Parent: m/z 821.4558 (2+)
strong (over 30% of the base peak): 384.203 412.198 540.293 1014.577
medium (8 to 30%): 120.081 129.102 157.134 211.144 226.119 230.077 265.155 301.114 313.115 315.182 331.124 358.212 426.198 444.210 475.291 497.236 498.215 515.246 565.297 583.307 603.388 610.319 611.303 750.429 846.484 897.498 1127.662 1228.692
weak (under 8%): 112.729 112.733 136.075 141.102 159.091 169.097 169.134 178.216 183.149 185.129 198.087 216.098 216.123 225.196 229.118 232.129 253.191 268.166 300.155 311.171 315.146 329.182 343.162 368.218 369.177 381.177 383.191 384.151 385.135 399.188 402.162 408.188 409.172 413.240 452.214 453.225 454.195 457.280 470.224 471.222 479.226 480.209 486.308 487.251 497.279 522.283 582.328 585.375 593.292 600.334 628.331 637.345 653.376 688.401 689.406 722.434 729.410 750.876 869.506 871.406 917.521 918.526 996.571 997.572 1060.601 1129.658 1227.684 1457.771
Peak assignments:
| m/z | ion |
|---|---|
| 265.155 | y2 |
| 475.291 | y4 |
| 603.388 | y5 |
| 846.484 | y7 |
| 917.521 | y8 |
| 1014.577 | y9 |
| 1127.662 | y10 |
| 1457.771 | y13 |
| 185.129 | b2 |
| 300.155 | b3 |
| 515.246 | b5 |
| 628.331 | b6 |
| 457.280 | y4-H2O |
| 497.236 | b5-H2O |
| 498.215 | b5-NH3 |
| 610.319 | b6-H2O |
| 611.303 | b6-NH3 |
| 157.134 | a2 |
| 487.251 | a5 |
| 600.334 | a6 |
| 226.119 | internal PAG |
| 311.171 | internal NTL-H2O |
| 313.115 | internal DNT-H2O |
| 315.146 | internal AGW |
| 329.182 | internal NTL |
| 331.124 | internal DNT |
| 343.162 | internal LDN |
| 358.212 | internal PLF |
| 412.198 | internal PAGW |
| 444.210 | internal LDNT |
| 486.308 | internal KPLF |
| 540.293 | internal PAGWK |
| 637.345 | internal PAGWKP |
| 120.081 | immonium F |
| 159.091 | immonium W |
Proposed peptides:
- ALDNTLPAGWKPLFV	confident
Modifications: none
Formula: C79H120N18O20
Monoisotopic mass: 1640.8926 Da
Precursor mass error: +2.7 ppm
Matched intensity: 56%
Backbone bonds with an ion: 9 of 14
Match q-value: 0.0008
Protein's organism: Homo sapiens
Precursor neutral mass: 1640.897 Da
Order taken from the database: A1-L2, N4-T5, G9-W10, P12-L13, F14-V15

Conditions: The sample comes from Homo sapiens. Sample conditions: extract: HLA-I bound peptides (immunoprecipitation). Proteolytic digestion was not part of the sample preparation. Fragmentation was carried out by HCD, with Orbitrap Fusion Lumos as the instrument.